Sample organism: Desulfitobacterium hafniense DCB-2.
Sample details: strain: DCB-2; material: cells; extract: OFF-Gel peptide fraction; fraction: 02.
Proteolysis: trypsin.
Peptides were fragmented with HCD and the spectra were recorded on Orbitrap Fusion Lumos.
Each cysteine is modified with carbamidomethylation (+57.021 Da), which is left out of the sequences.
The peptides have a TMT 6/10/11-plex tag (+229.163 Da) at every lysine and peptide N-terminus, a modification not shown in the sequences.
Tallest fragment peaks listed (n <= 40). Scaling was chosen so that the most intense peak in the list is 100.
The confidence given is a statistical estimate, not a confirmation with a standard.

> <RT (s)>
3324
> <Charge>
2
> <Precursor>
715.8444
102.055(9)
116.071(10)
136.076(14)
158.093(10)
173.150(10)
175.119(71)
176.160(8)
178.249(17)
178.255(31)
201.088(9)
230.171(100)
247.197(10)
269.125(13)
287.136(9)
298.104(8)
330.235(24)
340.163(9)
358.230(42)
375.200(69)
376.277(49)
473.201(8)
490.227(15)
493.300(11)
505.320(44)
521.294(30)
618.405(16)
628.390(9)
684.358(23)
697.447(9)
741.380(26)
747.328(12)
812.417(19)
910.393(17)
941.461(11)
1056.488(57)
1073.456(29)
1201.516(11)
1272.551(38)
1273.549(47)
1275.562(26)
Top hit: QYYGAEDAER, probability 99%
Modifications: only the fixed ones | Error: +4.6 ppm | Bond coverage: 8 of 9 | Protein match: Pyruvate:ferredoxin oxidoreductase (Dhaf_0054, B8FY18) | Organism: Desulfitobacterium hafniense | Precursor neutral mass: 1429.674 Da | Termini: one end was not made by the enzyme
Assigned peaks:
| m/z | ion |
|---|---|
| 102.06 | immonium E |
| 136.08 | immonium Y |
| 158.09 | y1-NH3 |
| 175.12 | y1 |
| 201.09 | internal AE |
| 230.17 | tag ion |
| 287.14 | y2-NH3 |
| 330.24 | a1 |
| 358.23 | b1 |
| 375.20 | y3 |
| 473.20 | y4-NH3 |
| 490.23 | y4 |
| 493.30 | a2 |
| 521.29 | b2 |
| 684.36 | b3 |
| 741.38 | b4 |
| 747.33 | y7 |
| 812.42 | b5 |
| 910.39 | y8 |
| 941.46 | b6 |
| 1056.49 | b7 |
| 1073.46 | y9 |